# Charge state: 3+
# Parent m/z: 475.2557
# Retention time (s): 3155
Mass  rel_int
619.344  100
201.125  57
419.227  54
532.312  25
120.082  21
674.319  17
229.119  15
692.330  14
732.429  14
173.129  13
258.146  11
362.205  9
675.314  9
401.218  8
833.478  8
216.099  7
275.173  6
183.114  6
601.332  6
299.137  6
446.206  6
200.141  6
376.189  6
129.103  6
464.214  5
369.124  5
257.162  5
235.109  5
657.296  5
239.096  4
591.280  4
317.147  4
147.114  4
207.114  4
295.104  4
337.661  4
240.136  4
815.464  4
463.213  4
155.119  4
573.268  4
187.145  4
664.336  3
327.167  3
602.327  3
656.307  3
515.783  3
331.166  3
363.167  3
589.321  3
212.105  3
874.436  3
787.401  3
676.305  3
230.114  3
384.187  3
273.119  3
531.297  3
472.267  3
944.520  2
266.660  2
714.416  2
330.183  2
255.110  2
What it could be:
1. N(+0.98)LFSQTLSLGSQK	99%
Modifications: deamidation on N1
Molecular formula: C62H102N16O22
Intensity explained: 82%
Source protein: NAD-dependent protein deacetylase sirtuin-2 (SIRT2, Q8IXJ6)
Position in protein: 43-55
Species: Homo sapiens
Precursor neutral mass: 1422.745 Da
Assignments: 120.082 = immonium F, 129.103 = y1-H2O, 147.114 = y1, 201.125 = a2, 207.114 = int. FS-CO, 212.105 = int. QT-H2O, 216.099 = int. SQ, 229.119 = b2, 230.114 = int. QT, 235.109 = int. FS, 255.110 = int. GSQ-H2O, 257.162 = y2-H2O, 258.146 = y2-NH3, 266.660 = y5 2+, 273.119 = int. GSQ, 275.173 = y2, 299.137 = int. SQT-H2O, 317.147 = int. SQT, 362.205 = y3, 363.167 = int. FSQ, 376.189 = b3, 401.218 = y4-H2O, 419.227 = y4, 464.214 = int. FSQT, 472.267 = y9-H2O 2+, 515.783 = y10-H2O 2+, 532.312 = y5, 573.268 = b5-H2O, 589.321 = y11-H2O 2+, 591.280 = b5, 601.332 = y6-H2O, 619.344 = y6, 664.336 = a6, 674.319 = b6-H2O, 692.330 = b6, 714.416 = y7-H2O, 732.429 = y7, 787.401 = b7-H2O, 815.464 = y8-H2O, 833.478 = y8, 874.436 = b8-H2O

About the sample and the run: The sample material stems from Homo sapiens. Enzymatic digestion was performed using trypsin. Ion dissociation was performed by HCD.